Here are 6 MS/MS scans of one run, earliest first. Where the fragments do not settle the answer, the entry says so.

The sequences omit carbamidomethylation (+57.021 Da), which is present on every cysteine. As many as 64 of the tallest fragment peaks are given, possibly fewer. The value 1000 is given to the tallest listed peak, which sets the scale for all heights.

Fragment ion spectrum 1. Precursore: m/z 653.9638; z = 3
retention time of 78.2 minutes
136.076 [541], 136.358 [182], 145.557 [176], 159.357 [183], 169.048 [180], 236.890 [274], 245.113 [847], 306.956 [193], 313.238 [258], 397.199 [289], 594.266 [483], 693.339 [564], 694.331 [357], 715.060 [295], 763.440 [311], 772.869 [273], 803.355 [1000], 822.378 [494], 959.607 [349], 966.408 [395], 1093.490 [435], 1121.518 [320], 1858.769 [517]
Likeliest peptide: SRIEDSDYATEVSNMSR - 90%
Matched intensity: 48%
Fragment ions:
m/z 594.266: y5
m/z 693.339: y6
m/z 822.378: y7
m/z 803.355: b7
m/z 966.408: b8
m/z 245.113: y4-H2O++
m/z 136.076: Imm-Y

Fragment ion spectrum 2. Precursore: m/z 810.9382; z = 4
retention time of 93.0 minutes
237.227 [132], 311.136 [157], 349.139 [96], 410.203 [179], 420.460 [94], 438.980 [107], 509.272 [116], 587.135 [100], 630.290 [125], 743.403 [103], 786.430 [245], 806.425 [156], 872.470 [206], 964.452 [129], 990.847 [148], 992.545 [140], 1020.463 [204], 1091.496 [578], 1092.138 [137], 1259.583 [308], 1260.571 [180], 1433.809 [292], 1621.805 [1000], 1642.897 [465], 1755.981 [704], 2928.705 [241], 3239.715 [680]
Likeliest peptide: [Gln->pyro-Glu]-QAQVVMHDQAPALIIAHSTVYEPVRKEVK - 90%
Matched intensity: 46%
Fragment ions:
m/z 786.430: y13++
m/z 1642.897: y14
m/z 1755.981: y15
m/z 311.136: b3
m/z 410.203: b4
m/z 509.272: b5
m/z 1020.463: b9
m/z 1091.496: b10
m/z 1259.583: b12
m/z 630.290: b12++
m/z 806.425: precursor-H2O++++

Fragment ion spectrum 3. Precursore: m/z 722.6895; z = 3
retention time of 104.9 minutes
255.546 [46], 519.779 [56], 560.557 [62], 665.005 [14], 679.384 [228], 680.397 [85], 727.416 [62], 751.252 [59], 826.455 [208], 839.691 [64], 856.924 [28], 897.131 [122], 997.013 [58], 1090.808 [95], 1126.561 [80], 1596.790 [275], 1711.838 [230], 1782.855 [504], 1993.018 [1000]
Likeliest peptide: no reliable match

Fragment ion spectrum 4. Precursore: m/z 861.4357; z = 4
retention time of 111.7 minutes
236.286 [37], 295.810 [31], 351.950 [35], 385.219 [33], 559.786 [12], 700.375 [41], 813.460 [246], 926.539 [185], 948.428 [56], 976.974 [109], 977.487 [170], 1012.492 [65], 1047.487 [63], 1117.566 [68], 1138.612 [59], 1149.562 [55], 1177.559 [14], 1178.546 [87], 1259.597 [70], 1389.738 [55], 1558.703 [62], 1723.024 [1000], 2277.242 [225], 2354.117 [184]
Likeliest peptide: AANKFPAIIYGGSEAPIAIELDHDQVMNMQAK - 90%
Matched intensity: 32%
Fragment ions:
m/z 1558.703: y13
m/z 976.974: y17++
m/z 1012.492: y18++
m/z 2354.117: y22
m/z 1177.559: y22++
m/z 385.219: b4
m/z 700.375: b7
m/z 813.460: b8
m/z 926.539: b9

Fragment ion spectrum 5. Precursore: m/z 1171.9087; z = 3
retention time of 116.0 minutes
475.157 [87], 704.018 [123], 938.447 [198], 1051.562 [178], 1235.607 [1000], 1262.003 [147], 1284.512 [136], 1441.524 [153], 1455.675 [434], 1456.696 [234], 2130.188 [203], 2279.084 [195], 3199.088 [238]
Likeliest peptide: VNSMYQTALPHVYAVGDVIGYPSLASAAYDQGR - 60%; alternatively none of these - 40%
Fragment ions:
m/z 938.447: y9
m/z 1235.607: y12
m/z 1455.675: y14
m/z 2279.084: b21

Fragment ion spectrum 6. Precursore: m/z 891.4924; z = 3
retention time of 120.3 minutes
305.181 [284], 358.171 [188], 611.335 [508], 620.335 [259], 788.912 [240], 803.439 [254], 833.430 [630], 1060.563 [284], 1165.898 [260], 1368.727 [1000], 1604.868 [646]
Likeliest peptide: AVQLVRDENITFLLAVGGGSVLDGTK - 60%; alternatively none of these - 40%
Fragment ions:
m/z 305.181: y3
m/z 833.430: y9
m/z 1060.563: y12
m/z 620.335: b11++
m/z 611.335: b11-H2O++
m/z 1368.727: b12-H2O

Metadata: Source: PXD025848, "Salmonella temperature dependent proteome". Derived from Salmonella enterica subsp. enterica serovar Typhimurium str. 14028S. Late-log cells lysed in 9.3 M urea; DTT reduction, iodoacetamide alkylation, LysC/trypsin digestion; nano-LC on PepMap C18 (50 cm, 180 min gradient) with Q Exactive Plus, data-dependent MS/MS, label-free quantification. enzyme=trypsin.